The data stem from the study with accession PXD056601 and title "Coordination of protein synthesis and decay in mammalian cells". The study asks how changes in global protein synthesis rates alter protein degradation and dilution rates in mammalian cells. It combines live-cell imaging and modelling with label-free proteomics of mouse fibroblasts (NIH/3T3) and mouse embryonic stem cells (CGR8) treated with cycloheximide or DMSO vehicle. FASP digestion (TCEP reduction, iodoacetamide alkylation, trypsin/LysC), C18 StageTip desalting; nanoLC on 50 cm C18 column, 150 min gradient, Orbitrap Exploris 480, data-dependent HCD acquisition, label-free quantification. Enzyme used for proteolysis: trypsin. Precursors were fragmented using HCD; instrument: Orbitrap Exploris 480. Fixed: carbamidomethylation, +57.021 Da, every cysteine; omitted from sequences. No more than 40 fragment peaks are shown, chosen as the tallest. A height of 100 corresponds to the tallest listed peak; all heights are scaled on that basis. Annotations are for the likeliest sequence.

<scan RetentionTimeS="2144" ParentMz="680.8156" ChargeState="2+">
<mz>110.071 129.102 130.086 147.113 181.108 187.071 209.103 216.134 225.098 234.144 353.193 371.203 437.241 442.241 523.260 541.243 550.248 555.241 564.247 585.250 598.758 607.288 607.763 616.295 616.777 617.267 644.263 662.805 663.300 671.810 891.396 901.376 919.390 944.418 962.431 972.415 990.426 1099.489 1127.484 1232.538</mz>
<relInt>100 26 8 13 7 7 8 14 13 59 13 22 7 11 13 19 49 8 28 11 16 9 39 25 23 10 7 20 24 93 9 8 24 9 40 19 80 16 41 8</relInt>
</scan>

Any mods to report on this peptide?
No reportable modification.

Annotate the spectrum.
110.071: imm. H; 129.102: y1-18; 130.086: y1-17; 147.113: y1; 181.108: internal AH-28; 187.071: b2; 209.103: internal AH; 216.134: y2-18; 225.098: internal HS; 234.144: y2; 353.193: y3-18; 371.203: y3; 437.241: y7^2; 442.241: y4; 523.260: y9^2; 555.241: b10-18^2; 564.247: b10^2; 598.758: b11-18^2; 607.288: y11-18^2; 607.763: b11^2; 616.295: y11^2; 644.263: b6; 671.810: p-18^2; 891.396: a8; 901.376: b8-18; 919.390: b8; 962.431: a9; 972.415: b9-18; 990.426: b9; 1099.489: a10; 1127.484: b10

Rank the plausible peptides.
EGEGDRFQAHSK [0.99]

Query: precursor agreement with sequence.
From the calculated m/z, 680.8156, an error of -0.1 ppm follows.